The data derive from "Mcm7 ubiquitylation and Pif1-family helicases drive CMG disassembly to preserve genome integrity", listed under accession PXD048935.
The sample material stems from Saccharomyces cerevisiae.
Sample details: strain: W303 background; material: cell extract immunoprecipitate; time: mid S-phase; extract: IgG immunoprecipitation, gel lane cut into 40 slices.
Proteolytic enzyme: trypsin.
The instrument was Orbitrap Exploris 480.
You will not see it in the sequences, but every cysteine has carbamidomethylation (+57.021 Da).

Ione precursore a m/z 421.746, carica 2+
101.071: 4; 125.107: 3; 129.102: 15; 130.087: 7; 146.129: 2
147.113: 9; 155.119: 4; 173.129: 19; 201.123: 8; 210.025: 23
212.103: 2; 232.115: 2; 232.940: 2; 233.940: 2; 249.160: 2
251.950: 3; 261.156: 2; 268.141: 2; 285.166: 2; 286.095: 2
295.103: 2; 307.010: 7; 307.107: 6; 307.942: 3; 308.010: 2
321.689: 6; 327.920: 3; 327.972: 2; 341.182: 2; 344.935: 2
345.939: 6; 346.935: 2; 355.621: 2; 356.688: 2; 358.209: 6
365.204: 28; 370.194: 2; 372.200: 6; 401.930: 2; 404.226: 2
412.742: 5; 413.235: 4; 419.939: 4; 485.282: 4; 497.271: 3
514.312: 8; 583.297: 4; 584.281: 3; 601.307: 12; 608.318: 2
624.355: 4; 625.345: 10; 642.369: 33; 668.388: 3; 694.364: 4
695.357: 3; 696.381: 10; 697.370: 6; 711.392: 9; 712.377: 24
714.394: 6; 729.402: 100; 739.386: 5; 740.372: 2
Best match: LSQRPNK
Confidence in the match: confident, 99%
PTMs: none
Calculated mass: 841.4770 Da
Bond coverage: 6 of 6
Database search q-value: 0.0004
Protein's organism: Saccharomyces cerevisiae
Observed mass: 841.477 Da
Fragment ions: 101.071 -> imm(Q); 129.102 -> y1-H2O; 130.087 -> y1-NH3; 147.113 -> y1; 173.129 -> a2; 201.123 -> b2; 212.103 -> internal PN; 261.156 -> y2; 285.166 -> internal QR; 321.689 -> y5++; 341.182 -> y3-NH3; 356.688 -> y6-NH3++; 358.209 -> y3; 365.204 -> y6++; 372.200 -> internal SQR; 412.742 -> p-H2O++; 413.235 -> p-NH3++; 485.282 -> b4; 514.312 -> y4; 625.345 -> y5-NH3; 642.369 -> y5; 668.388 -> a6; 696.381 -> b6; 711.392 -> y6-H2O; 712.377 -> y6-NH3; 729.402 -> y6